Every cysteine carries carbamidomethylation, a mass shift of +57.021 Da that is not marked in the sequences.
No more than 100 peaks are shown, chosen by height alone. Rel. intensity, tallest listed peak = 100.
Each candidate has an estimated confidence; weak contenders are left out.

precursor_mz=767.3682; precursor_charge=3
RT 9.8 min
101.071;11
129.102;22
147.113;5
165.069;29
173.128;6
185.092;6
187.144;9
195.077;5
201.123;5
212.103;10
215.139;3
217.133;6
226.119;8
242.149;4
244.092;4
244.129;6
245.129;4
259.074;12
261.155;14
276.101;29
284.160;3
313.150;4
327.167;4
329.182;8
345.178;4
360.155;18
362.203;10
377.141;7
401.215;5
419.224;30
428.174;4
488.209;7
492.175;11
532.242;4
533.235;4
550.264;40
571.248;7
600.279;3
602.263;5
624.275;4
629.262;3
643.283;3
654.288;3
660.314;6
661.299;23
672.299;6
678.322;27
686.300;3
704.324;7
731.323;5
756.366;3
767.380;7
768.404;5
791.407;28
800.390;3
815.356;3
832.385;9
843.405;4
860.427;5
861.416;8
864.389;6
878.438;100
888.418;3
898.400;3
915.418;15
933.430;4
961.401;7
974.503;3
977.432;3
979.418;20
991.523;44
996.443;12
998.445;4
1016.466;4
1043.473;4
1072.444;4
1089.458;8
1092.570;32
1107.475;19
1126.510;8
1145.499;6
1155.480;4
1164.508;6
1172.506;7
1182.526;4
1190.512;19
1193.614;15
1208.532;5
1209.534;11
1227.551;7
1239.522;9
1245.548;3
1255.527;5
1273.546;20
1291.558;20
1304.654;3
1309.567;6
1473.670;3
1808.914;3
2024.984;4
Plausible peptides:
1) M(ox)QTDKPFDQTTISLQMGTNK	99%
Modifications: oxidation on M1 | Formula: C96H158N26O35S2 | Precursor error: +0.1 ppm | Explained intensity: 73% | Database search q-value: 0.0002 | Precursor neutral mass: 2299.083 Da | Order not fixed by the main ion series: M1-Q2, T3-D4, K5-F7
Identified fragments:
- imm. Q, 101.071
- y1-H2O, 129.102
- y1, 147.113
- int(IS-CO), 173.128
- int(TI-CO), 187.144
- int(IS), 201.123
- b2-CH4SO, 212.103
- int(TI), 215.139
- int(PF-CO), 217.133
- int(LQ), 242.149
- int(DQ), 244.092
- y2-NH3, 244.129
- int(PF), 245.129
- b2-NH3, 259.074
- y2, 261.155
- b2, 276.101
- b3-CH4SO, 313.150
- int(SLQ), 329.182
- y3-NH3, 345.178
- int(PFD), 360.155
- y3, 362.203
- y4-H2O, 401.215
- y4, 419.224
- b4-CH4SO, 428.174
- int(PFDQ), 488.209
- b4, 492.175
- y5-NH3, 533.235
- y5, 550.264
- b5-H2O, 602.263
- y6-H2O, 660.314
- y6-NH3, 661.299
- y6, 678.322
- y7, 791.407
- b7-CH4SO, 800.390
- y8-H2O, 860.427
- y8-NH3, 861.416
- b7, 864.389
- y8, 878.438
- b8-CH4SO, 915.418
- b8-H2O, 961.401
- y9-NH3, 974.503
- b8, 979.418
- y9, 991.523
- b9-CH4SO, 1043.473
- b9-H2O, 1089.458
- y10, 1092.570
- b9, 1107.475
- b10-H2O, 1190.512
- y11, 1193.614
- b10, 1208.532
- b11-H2O, 1291.558
- y12-NH3, 1304.654
- b11, 1309.567
- y16, 1808.914
- y18, 2024.984

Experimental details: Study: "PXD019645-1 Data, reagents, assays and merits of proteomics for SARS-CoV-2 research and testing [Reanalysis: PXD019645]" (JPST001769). Cleavage enzyme: trypsin. Instrument: Orbitrap Fusion Lumos.